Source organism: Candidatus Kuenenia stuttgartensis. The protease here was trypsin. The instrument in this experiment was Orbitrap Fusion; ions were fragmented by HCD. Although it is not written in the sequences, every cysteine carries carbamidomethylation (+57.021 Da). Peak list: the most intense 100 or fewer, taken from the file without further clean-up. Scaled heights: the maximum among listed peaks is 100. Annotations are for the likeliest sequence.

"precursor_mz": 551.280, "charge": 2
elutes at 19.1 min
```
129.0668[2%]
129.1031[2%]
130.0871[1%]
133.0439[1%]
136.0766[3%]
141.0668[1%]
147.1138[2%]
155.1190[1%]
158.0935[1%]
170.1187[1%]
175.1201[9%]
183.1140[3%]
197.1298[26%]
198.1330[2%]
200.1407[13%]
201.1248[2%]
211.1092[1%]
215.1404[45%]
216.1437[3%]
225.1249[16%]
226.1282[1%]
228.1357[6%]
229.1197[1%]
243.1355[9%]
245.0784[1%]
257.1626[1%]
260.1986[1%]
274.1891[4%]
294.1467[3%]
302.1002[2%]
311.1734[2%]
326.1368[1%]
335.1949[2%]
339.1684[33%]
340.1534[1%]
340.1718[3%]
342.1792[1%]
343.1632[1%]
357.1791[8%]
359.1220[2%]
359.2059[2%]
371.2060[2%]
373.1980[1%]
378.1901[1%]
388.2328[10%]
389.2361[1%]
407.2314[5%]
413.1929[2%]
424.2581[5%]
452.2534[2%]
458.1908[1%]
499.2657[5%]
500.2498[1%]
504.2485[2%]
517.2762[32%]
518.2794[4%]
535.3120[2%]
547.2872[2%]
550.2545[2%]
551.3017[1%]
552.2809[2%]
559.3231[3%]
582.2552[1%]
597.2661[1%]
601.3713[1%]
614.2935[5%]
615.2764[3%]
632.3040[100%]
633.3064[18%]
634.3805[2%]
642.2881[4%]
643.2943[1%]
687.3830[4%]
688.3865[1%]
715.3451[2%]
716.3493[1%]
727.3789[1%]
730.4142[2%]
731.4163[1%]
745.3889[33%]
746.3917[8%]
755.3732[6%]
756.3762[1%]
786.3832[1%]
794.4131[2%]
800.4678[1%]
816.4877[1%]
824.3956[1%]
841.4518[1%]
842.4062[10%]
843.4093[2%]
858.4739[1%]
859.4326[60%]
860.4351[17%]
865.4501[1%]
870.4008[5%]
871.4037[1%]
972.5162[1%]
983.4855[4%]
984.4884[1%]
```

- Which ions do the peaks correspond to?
  175.12: y1 +R, 274.19: y2 +V, 388.23: y3 +N, 517.28: y4 +E, 632.30: y5 +D, 745.39: y6 +I, 373.20: y6++, 859.43: y7 +N, 972.52: y8 +L, 243.14: b2 +EL, 357.18: b3 +N, 158.09: y1-NH3, 257.16: y2-NH3, 371.21: y3-NH3, 499.27: y4-H2O, 500.25: y4-NH3, 614.29: y5-H2O, 615.28: y5-NH3, 727.38: y6-H2O, 842.41: y7-NH3, 225.12: b2-H2O, 339.17: b3-H2O, 340.15: b3-NH3, 452.25: b4-H2O, 215.14: a2, 200.14: int LN-CO, 201.12: int ID-CO, 228.14: int LN, 229.12: int ID, 245.08: int DE, 343.16: int NID, 359.12: int DEN, 458.19: int DENV, 216.14: a2 isotope, 226.13: b2-H2O isotope, 340.17: b3-H2O isotope, 389.24: y3 isotope, 518.28: y4 isotope, 633.31: y5 isotope, 746.39: y6 isotope, 843.41: y7-NH3 isotope, 860.44: y7 isotope

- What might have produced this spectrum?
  {"ELNIDENVR": "99%"}

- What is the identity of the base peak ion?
  The signal at m/z 632.3040 corresponds to y5, namely the last 5 residues (DENVR), charge 1+.

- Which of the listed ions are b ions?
  b2 and b3.

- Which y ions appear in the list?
  y1, y2, y3, y4, y5, y6, y7 and y8.

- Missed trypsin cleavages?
  Count: 0.